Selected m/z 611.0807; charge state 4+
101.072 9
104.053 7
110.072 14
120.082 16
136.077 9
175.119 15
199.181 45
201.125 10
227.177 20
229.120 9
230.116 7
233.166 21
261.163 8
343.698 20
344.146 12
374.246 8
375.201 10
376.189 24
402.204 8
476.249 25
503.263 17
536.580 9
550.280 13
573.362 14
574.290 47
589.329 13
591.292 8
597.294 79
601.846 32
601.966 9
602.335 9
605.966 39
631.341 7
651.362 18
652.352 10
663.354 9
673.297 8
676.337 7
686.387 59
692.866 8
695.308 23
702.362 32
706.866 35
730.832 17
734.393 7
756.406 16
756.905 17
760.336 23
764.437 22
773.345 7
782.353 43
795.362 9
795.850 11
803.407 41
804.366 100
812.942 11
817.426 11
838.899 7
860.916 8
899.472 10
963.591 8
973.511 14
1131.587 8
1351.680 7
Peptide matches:
- LGHGNALAQIYHHVIMPLATER (confidence 99%)
PTMs: none; Monoisotopic mass: 2440.2798 Da; Precursor mass error: +5.7 ppm; Precursor neutral mass: 2440.294 Da; Order taken from the database: L1-A6, Q9-Y11, A19-E21
Assigned peaks: {"y6": 686.39, "b13^2+": 706.87, "y4": 476.25, "y6^2+": 343.70, "b14^2+ M+1": 756.91, "b14^2+": 756.41, "y1": 175.12, "y17-NH3^2+": 973.51, "immonium H": 110.07, "b6": 550.28, "y5": 589.33, "y7": 817.43, "b15^2+": 812.94, "y11^2+": 652.35, "immonium Q": 101.07, "b7": 663.35, "immonium Y": 136.08, "y4-NH3^2+": 230.12, "immonium M": 104.05, "b8": 734.39, "y16^3+": 631.34}

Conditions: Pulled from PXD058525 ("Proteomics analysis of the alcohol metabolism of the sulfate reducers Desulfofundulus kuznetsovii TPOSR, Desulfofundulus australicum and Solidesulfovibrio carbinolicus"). Sample conditions: material: cells; genotype: wild type; treatment: electron donor: methanol; dose: 20 mM; medium: sulfate basal medium with cobalt and vitamin B12; time: mid-exponential phase. Digested with trypsin. Instrument and fragmentation method: Orbitrap Exploris 480, HCD.